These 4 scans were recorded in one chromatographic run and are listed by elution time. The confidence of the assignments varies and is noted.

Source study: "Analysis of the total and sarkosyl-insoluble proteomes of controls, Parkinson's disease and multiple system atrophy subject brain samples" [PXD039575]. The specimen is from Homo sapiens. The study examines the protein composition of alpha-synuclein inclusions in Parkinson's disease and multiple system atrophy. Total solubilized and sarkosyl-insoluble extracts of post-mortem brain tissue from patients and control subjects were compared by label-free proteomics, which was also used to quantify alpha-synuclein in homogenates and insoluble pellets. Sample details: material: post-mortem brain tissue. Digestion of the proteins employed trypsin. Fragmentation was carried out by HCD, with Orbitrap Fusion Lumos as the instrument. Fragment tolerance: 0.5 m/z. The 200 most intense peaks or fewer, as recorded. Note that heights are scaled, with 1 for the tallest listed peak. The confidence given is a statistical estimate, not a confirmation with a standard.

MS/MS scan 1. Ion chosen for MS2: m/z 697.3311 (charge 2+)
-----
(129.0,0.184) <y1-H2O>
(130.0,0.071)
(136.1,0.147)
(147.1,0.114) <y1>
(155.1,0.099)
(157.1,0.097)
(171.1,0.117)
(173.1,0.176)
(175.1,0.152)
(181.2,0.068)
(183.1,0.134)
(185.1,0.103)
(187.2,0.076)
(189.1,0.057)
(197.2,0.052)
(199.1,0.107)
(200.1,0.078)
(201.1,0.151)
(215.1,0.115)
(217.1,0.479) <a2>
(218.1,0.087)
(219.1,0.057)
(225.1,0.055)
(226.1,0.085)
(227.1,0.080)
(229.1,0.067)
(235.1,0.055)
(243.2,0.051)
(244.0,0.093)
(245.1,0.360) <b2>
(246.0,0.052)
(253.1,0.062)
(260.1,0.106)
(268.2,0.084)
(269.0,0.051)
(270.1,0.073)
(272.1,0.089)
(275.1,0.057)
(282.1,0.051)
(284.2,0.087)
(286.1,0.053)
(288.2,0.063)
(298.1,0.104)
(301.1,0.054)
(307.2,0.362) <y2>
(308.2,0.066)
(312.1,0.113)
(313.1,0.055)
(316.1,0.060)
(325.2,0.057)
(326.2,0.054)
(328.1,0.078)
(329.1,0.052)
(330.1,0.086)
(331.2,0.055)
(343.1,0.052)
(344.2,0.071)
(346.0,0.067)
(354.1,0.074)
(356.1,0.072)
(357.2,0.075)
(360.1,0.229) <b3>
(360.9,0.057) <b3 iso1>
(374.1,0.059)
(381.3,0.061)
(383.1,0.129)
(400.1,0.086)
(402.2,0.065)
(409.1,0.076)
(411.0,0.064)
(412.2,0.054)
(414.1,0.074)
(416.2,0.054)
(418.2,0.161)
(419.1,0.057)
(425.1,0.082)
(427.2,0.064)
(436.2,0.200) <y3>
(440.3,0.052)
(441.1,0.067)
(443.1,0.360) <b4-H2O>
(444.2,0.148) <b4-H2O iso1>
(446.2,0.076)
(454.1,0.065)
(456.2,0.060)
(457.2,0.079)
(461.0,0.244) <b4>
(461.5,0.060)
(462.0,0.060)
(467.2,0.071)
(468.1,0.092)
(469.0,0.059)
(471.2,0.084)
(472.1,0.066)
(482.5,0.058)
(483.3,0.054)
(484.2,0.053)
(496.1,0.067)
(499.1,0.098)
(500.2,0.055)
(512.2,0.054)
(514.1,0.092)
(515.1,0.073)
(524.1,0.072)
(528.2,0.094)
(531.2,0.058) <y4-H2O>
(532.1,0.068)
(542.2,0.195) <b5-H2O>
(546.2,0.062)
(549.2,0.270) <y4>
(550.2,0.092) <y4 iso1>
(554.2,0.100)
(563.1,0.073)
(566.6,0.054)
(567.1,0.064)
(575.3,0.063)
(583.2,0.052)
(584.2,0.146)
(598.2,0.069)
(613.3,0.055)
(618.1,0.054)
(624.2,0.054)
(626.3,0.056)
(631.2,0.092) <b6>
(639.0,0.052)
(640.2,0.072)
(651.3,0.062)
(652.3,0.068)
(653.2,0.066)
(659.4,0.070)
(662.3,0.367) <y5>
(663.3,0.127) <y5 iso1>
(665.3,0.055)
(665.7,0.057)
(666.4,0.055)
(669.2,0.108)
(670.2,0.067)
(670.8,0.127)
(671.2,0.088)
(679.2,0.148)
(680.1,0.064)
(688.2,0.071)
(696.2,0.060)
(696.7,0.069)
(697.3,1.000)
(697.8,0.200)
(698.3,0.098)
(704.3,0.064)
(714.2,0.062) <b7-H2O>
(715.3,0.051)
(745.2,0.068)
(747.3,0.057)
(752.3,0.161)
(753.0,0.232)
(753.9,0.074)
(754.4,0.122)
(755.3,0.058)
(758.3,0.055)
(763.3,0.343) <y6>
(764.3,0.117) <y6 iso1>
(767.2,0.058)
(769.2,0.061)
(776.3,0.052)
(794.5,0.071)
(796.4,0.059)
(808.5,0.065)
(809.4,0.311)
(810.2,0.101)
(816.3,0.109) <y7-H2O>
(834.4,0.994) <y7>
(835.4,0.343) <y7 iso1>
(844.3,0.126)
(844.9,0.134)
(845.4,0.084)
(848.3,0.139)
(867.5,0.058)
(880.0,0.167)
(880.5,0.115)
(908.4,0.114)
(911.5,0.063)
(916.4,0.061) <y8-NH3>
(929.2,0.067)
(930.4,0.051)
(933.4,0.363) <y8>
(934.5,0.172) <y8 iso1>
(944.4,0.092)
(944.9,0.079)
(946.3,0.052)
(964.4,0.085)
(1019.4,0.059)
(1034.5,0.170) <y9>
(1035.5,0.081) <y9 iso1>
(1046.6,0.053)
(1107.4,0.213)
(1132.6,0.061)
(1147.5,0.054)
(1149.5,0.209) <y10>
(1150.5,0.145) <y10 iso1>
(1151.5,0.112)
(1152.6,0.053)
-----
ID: DEDTVATLLEC[Carbamidomethyl]K
Estimated probability: 99%

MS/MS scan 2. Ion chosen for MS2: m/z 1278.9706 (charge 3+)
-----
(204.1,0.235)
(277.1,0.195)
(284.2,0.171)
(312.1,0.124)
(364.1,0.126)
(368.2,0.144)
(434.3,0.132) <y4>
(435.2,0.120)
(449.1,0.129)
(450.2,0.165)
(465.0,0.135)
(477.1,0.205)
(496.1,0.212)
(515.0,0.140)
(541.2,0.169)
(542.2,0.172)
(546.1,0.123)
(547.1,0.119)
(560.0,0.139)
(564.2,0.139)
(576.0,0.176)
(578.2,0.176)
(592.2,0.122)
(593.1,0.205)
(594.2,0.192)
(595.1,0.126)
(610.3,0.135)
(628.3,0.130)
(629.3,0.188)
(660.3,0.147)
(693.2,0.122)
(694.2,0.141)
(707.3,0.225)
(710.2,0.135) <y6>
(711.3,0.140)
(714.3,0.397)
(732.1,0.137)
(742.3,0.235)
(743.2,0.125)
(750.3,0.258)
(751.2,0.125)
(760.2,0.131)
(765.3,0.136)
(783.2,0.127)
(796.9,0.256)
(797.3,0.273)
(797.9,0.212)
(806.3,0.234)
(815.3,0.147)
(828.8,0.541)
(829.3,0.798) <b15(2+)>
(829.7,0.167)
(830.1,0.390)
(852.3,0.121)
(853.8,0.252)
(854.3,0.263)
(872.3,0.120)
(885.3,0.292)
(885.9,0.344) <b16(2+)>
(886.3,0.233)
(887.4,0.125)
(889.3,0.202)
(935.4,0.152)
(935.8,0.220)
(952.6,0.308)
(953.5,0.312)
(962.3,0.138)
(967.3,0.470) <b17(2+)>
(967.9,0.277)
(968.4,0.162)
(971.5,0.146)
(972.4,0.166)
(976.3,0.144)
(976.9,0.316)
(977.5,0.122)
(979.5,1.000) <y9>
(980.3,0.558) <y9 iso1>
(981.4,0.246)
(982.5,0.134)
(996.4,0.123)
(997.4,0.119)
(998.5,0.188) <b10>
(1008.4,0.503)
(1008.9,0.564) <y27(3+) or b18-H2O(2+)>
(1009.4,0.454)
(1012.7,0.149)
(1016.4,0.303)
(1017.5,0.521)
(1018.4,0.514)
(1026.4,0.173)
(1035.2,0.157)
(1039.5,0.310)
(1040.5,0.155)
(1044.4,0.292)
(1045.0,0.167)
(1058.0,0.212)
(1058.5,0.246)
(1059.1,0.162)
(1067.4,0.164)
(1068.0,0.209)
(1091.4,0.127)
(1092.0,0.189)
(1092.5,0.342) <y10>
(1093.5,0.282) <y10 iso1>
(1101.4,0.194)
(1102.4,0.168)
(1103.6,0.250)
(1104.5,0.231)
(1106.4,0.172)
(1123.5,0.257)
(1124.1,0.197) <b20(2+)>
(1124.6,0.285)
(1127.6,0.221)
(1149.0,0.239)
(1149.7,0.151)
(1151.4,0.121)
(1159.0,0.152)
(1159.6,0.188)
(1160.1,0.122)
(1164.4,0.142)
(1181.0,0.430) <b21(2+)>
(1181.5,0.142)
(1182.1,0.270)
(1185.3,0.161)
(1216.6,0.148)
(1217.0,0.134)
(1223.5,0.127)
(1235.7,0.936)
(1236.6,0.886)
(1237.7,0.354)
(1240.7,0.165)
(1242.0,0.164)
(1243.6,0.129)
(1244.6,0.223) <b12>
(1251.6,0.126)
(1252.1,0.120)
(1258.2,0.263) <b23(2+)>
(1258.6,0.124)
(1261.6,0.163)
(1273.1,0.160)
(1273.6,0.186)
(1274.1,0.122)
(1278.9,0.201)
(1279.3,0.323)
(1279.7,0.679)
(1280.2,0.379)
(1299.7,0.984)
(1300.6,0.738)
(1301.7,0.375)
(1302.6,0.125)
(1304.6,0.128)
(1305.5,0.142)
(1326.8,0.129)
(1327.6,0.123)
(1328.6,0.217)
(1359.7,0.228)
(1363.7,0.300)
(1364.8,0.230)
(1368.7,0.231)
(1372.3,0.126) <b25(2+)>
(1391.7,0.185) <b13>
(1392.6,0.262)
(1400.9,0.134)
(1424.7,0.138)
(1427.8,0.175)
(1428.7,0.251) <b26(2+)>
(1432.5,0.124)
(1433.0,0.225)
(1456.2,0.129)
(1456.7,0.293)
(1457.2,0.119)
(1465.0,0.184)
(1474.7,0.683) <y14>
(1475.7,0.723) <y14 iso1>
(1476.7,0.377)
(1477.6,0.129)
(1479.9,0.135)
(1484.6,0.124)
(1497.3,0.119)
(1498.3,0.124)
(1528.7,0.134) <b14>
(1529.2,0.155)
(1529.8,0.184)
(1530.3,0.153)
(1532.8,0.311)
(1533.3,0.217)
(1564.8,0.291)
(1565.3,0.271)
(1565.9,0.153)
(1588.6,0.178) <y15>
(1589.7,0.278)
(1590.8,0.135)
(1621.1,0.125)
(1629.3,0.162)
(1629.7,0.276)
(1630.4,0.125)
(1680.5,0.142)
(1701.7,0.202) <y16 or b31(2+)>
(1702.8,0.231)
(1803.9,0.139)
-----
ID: LGTIRPSSSVMN[Deamidated]M[Oxidation]HEIYTVLNPGEVLPTAFEASEK
Estimated probability: 70%
Alternative assignments: LGTIRPSSSVM[Oxidation]N[Deamidated]MHEIYTVLNPGEVLPTAFEASEK [15%]

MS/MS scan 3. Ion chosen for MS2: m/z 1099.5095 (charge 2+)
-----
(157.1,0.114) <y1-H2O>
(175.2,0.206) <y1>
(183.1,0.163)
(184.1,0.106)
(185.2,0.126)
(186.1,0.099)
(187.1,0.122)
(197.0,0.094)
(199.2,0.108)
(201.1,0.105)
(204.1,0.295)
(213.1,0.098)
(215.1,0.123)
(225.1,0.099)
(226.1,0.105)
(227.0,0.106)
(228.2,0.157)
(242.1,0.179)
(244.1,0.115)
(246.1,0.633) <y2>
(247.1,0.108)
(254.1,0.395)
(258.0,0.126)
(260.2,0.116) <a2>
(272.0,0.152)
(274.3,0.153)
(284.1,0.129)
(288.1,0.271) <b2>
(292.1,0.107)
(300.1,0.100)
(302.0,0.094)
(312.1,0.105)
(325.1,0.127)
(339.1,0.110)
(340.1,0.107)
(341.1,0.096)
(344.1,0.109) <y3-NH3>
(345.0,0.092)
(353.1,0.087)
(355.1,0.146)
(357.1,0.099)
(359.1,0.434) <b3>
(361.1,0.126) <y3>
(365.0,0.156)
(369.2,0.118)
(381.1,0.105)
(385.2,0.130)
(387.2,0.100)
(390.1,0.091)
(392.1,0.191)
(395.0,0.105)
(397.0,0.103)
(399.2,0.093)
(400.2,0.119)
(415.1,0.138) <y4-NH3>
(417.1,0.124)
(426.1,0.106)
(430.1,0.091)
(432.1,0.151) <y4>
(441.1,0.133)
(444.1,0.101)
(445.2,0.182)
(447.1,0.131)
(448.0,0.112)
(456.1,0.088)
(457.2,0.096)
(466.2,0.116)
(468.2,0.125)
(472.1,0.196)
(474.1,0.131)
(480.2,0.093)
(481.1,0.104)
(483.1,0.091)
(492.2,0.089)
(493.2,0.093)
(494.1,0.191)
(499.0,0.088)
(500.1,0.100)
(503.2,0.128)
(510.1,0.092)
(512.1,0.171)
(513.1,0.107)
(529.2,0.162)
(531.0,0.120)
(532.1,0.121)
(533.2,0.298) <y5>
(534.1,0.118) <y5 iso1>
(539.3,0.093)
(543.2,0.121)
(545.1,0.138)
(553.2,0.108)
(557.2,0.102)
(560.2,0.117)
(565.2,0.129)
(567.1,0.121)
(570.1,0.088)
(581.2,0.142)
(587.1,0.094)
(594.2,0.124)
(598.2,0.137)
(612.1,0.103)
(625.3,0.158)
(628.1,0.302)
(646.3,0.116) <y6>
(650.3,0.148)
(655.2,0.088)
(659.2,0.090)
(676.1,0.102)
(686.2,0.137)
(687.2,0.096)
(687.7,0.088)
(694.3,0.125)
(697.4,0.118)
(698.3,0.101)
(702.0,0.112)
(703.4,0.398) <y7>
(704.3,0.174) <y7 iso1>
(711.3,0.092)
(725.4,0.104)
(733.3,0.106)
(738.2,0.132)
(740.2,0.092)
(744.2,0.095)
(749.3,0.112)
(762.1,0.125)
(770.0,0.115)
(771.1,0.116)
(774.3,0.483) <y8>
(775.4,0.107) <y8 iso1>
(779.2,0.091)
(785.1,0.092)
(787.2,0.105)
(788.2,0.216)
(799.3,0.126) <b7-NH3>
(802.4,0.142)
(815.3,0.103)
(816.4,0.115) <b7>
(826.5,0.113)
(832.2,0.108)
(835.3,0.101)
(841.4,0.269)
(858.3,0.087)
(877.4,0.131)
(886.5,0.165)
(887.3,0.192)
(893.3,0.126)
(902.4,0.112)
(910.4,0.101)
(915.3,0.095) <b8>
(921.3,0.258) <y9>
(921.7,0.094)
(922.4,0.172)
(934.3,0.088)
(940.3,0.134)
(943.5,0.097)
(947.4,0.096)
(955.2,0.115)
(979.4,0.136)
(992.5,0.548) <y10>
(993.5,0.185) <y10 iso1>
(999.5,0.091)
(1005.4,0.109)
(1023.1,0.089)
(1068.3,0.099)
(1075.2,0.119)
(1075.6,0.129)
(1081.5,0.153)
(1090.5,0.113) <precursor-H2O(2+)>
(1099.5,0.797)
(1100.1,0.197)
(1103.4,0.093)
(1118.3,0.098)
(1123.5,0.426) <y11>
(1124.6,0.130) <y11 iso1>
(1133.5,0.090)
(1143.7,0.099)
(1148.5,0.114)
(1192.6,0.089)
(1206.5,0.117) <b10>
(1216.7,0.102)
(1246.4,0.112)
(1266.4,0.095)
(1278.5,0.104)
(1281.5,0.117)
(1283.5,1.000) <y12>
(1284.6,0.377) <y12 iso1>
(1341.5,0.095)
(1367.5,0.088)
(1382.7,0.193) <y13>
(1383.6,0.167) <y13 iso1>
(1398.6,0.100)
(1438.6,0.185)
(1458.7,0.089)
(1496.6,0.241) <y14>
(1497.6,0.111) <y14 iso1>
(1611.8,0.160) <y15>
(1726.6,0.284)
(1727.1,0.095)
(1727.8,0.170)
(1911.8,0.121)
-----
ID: IC[Propionamide]ALDDNVC[Carbamidomethyl]MAFAGLTADAR
Estimated probability: 70%

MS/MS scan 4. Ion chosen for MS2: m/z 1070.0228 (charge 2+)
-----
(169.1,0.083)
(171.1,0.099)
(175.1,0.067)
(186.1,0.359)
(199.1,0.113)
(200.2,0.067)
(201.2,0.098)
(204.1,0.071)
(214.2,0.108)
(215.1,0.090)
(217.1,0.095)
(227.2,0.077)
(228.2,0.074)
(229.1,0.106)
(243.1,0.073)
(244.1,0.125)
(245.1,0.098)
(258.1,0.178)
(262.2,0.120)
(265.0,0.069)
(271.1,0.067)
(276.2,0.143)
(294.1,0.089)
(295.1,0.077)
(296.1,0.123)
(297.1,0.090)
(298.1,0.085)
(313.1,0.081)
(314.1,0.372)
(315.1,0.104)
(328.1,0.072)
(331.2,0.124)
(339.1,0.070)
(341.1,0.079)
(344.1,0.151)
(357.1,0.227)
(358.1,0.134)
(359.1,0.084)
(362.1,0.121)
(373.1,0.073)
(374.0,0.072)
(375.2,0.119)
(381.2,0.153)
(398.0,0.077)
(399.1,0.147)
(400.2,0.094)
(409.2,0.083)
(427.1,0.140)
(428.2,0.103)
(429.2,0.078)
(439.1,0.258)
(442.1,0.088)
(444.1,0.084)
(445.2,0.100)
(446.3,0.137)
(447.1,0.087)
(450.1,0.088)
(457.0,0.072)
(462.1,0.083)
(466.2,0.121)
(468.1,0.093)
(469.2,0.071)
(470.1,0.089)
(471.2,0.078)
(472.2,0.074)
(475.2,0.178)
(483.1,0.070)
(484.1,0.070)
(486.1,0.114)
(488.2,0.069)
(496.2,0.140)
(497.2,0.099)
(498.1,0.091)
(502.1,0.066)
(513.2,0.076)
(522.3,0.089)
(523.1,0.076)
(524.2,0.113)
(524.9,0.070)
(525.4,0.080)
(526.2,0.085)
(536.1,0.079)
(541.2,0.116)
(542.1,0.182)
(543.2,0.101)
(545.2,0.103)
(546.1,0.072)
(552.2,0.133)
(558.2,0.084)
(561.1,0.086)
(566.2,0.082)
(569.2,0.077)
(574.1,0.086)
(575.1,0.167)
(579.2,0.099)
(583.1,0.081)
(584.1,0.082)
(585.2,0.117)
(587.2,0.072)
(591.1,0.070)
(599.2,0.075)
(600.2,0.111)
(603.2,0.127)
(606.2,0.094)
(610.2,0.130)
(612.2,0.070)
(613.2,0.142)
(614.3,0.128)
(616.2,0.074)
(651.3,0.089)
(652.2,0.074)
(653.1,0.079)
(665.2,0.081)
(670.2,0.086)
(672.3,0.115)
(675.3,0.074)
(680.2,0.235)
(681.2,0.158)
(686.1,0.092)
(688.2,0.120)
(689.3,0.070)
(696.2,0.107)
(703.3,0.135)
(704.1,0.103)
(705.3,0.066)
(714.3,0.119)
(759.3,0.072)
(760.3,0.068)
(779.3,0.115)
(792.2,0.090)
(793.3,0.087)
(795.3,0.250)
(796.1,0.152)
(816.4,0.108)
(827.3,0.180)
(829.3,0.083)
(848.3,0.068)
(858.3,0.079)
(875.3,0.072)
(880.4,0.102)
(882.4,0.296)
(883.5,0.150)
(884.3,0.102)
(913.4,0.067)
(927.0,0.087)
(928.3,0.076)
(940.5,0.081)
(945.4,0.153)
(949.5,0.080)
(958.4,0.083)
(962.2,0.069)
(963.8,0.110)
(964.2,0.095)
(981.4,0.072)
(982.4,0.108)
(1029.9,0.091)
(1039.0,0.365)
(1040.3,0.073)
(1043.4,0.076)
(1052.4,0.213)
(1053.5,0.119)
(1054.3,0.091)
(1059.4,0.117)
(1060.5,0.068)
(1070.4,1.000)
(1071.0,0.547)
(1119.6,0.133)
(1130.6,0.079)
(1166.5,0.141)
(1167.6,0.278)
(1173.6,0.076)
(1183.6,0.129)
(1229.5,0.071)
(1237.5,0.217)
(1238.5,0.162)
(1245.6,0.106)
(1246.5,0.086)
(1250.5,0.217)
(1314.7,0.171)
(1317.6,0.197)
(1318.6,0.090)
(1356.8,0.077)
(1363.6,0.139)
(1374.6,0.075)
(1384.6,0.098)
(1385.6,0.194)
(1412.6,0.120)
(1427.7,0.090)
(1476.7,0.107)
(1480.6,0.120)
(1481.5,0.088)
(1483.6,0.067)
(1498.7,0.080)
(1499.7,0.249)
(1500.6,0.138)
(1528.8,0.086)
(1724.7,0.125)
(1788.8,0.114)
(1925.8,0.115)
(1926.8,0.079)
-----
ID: no confident match